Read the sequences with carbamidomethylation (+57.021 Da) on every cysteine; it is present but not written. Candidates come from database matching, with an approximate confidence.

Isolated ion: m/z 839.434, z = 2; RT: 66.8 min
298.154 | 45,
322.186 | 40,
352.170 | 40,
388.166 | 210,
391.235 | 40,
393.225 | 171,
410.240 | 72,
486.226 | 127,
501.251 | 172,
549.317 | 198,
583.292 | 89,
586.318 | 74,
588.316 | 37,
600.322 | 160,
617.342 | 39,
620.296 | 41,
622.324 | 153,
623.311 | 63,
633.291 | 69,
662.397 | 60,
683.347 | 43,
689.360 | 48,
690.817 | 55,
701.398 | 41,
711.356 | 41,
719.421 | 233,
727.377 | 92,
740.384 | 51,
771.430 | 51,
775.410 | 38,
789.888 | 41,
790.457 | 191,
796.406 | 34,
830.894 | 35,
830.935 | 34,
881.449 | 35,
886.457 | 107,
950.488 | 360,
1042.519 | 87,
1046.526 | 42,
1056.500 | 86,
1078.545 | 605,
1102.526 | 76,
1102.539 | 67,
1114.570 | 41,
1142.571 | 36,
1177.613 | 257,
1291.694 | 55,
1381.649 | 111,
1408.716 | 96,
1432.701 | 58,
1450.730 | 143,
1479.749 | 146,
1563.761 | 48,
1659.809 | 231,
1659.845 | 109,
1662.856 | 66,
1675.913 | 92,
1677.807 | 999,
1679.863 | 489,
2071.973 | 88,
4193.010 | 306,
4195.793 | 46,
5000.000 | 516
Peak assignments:
- 322.186: y2 +FR
- 393.225: y3 +A
- 549.317: y5 +GV
- 662.397: y6 +I
- 719.421: y7 +G
- 790.457: y8 +A
- 950.488: y9 +C
- 1078.545: y10 +Q
- 1177.613: y11 +V
- 1450.730: y13 +CL
- 388.166: b3 +LNC
- 501.251: b4 +L
- 600.322: b5 +V
- 583.292: b5-NH3
- 711.356: b6-NH3
Best hit: LNCLVQCAGIGVAFR (almost certain)
Calculated mass: 1676.8491 Da | Bond coverage: 11 of 14 | Precursor neutral mass: 1676.853 Da | Stretches of unproven order: L1-N2, G11-V12, F14-R15

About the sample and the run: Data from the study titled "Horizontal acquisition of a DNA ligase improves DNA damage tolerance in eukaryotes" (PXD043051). Source species: Adineta vaga. Sample conditions: material: whole animal soluble protein extract. Digestion protease: trypsin. The mass spectrometer used for acquisition was timsTOF Pro.